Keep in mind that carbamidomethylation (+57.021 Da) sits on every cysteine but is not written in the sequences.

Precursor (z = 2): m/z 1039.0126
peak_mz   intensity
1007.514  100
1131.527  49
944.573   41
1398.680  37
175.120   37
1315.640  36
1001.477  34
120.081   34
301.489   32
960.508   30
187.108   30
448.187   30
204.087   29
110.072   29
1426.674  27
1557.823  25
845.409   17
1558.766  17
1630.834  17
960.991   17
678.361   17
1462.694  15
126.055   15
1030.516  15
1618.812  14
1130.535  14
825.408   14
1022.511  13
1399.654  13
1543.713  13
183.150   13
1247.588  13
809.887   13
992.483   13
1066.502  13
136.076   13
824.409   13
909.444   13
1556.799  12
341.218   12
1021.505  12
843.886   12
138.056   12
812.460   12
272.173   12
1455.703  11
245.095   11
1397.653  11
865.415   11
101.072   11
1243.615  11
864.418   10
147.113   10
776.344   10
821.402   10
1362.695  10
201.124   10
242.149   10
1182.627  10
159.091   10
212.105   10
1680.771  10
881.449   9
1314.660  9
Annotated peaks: 175.12 [y1]; 1001.48 [y9]; 120.08 [immonium F]; 110.07 [immonium H]; 678.36 [y6]; 1030.52 [precursor-NH3++]; 1130.54 [y10]; 1399.65 [b14]; 1543.71 [y14-NH3]; 865.42 [y8 13C]; 1243.62 [y11]; 864.42 [y8]; 776.34 [y7-NH3]; 1314.66 [y12]
Candidate: LFGAAGVM[Oxidation]AIEHADFAGVER
ID confidence: 0.90
Modifications: oxidation on M8 | Formula: C92H141N25O28S | Monoisotopic mass: 2076.0099 Da | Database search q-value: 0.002 | Observed mass: 2076.011 Da

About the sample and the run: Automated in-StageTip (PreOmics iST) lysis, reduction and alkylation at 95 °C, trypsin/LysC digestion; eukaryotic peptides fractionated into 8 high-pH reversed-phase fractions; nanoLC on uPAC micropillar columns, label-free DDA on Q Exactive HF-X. Experimental condition: organism: Gallus gallus; fraction: high-pH fraction 7. Digestion protease: trypsin. Fragmentation type: HCD.